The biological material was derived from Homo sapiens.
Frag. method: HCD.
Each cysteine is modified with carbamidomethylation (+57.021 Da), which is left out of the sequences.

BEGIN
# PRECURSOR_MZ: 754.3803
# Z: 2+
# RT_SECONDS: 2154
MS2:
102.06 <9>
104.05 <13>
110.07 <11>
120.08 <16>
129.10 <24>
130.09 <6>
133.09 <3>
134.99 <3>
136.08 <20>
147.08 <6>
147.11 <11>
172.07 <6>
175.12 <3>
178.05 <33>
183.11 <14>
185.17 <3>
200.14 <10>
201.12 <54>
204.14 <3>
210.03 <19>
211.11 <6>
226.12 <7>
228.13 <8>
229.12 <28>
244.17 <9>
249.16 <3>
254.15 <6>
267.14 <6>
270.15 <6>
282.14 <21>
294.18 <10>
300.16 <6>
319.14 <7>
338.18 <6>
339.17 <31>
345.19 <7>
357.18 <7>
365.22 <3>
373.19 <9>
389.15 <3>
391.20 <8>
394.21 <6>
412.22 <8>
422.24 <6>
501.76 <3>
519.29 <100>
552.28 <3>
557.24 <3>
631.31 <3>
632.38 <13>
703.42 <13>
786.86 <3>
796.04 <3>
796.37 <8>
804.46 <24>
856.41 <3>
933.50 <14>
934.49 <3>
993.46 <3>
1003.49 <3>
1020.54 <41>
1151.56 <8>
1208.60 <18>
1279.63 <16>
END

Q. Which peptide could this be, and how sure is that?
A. Q[+0.9840]VAGMSETALPGAFK
Est. probability: 0.99

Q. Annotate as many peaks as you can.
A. 519.29 [y5] | 201.12 [a2] | 1020.54 [y10] | 339.17 [b4-18] | 229.12 [b2] | 129.10 [y1-18] | 804.46 [y8] | 282.14 [b3-18] | 1208.60 [y12] | 120.08 [Imm-F] | 1279.63 [y13] | 933.50 [y9] | 104.05 [Imm-M] | 632.38 [y6] | 703.42 [y7] | 147.11 [y1] | 294.18 [y2] | 373.19 [int PGAF] | 102.06 [a1] | 228.13 [int VAG] | 357.18 [b4] | 226.12 [int PGA] | 300.16 [b3] | 422.24 [y4] | 130.09 [y1-17] | 211.11 [b2-18] | 501.76 [y10-18(2+)] | 631.31 [y13-18(2+)] | 365.22 [y3] | 557.24 [b6-18]

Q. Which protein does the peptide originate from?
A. Myosin-9 (MYH9, P35579), residues 623 to 637.

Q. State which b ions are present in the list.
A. b2, b3 and b4.

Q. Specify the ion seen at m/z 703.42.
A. You are looking at y7 at m/z 703.42, which corresponds to the last 7 residues (ALPGAFK), charge 1+.

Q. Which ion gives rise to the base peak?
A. The ion observed at m/z 519.29 is y5. It represents the last 5 residues (PGAFK), charge 1+.